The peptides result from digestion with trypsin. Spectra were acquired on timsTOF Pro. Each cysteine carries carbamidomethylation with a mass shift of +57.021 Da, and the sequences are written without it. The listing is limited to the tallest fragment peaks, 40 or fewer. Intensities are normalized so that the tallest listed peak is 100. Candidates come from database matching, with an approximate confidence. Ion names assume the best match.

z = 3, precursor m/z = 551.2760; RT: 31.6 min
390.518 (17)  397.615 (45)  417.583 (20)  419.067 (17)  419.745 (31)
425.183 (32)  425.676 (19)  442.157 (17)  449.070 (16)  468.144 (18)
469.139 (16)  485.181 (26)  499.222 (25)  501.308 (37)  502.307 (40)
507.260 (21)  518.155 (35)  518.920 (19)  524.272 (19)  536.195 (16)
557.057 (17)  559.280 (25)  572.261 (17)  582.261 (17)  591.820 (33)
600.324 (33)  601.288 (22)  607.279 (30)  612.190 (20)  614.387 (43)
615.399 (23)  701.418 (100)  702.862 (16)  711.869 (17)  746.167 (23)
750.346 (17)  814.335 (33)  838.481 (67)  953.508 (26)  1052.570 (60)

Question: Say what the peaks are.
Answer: 501.308 y4, 614.387 y5, 701.418 y6, 838.481 y7, 419.745 y7++, 953.508 y8, 1052.570 y9, 600.324 y10++, 814.335 b7, 591.820 y10-NH3++, 750.346 b7-CH4SO, 499.222 int. HFVD

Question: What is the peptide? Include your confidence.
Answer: PAM[Oxidation]HFVDHSLQVVR [confident, 98%]

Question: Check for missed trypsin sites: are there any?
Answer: Zero.

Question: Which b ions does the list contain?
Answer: b7.

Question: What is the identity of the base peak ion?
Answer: At m/z 701.418 the ion is y6, which denotes the last 6 residues (SLQVVR), charge 1+.

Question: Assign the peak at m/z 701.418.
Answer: The signal at m/z 701.418 is annotated y6: the last 6 residues (SLQVVR), charge 1+.